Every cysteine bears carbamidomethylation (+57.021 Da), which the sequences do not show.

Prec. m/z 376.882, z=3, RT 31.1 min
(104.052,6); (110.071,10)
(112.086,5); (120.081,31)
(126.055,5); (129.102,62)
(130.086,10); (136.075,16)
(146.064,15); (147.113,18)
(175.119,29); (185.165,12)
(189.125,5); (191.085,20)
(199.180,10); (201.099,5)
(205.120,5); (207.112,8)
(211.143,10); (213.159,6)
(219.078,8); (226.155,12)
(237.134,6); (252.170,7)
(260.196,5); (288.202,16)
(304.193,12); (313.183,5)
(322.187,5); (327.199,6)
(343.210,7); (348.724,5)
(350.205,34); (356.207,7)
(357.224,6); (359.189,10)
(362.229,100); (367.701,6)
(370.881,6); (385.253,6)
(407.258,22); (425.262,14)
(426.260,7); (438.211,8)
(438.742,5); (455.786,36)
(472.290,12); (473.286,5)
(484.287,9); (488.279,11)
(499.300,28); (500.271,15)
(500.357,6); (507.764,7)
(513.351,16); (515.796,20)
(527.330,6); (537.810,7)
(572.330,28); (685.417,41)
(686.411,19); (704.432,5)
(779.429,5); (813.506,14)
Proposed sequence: MSPKLFHLR (confident)
Backbone bonds with an ion: 8 of 8 | Measured neutral mass: 1127.624 Da | Residues the ladder does not order: none
What each peak is:
  175.119 y1
  288.202 y2
  425.262 y3
  572.330 y4
  685.417 y5
  343.210 y5++
  813.506 y6
  407.258 y6++
  455.786 y7++
  304.193 y7+++
  499.300 y8++
  219.078 b2
  191.085 a2
  370.881 p-H2O+++
  104.052 M immonium
  110.071 H immonium
  112.086 R-NH3 immonium
  120.081 F immonium

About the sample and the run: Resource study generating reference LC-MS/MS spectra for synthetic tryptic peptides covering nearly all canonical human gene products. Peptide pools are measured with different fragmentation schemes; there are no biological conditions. Conditions of this sample: run type: standard. Frag. method: HCD. Sample: chemically synthesised peptides.